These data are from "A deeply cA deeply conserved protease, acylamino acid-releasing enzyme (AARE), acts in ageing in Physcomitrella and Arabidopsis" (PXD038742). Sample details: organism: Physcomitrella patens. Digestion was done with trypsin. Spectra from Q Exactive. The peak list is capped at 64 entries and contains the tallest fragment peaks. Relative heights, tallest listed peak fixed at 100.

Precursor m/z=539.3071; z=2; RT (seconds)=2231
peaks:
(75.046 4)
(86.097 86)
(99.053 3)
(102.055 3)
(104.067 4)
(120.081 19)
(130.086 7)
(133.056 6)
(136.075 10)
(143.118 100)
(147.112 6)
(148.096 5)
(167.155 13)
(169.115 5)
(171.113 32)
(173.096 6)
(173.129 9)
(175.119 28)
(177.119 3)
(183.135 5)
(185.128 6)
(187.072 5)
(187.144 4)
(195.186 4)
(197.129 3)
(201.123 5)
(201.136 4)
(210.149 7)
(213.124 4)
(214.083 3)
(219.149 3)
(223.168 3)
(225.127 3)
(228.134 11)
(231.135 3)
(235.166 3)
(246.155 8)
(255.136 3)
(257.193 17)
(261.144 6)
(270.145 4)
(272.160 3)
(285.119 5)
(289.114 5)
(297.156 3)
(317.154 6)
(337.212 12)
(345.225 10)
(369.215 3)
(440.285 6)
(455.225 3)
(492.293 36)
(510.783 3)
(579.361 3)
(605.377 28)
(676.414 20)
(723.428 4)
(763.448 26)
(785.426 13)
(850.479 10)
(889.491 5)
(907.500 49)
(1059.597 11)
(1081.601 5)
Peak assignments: {"y1": 175.119, "y2": 246.155, "y3": 345.225, "y4": 492.293, "y5": 605.377, "y6": 676.414, "y7": 763.448, "y8": 850.479, "y9": 907.500, "b2": 171.113, "b3": 228.134, "y9-H2O": 889.491, "b4-H2O": 297.156, "b6-H2O": 455.225, "a2": 143.118, "internal AI": 185.128, "internal SAI": 272.160, "imm(L/I)": 86.097, "imm(F)": 120.081}
Rank 1: GLGSSAIFVAR (confident, 99%)
Mods: none; Explained intensity: 66%; Bond coverage: 9 of 10; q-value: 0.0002; From protein: Coatomer subunit alpha (LOC112283206, A9SK16); Measured neutral mass: 1076.600 Da; Residues whose order the peaks leave open: G1-L2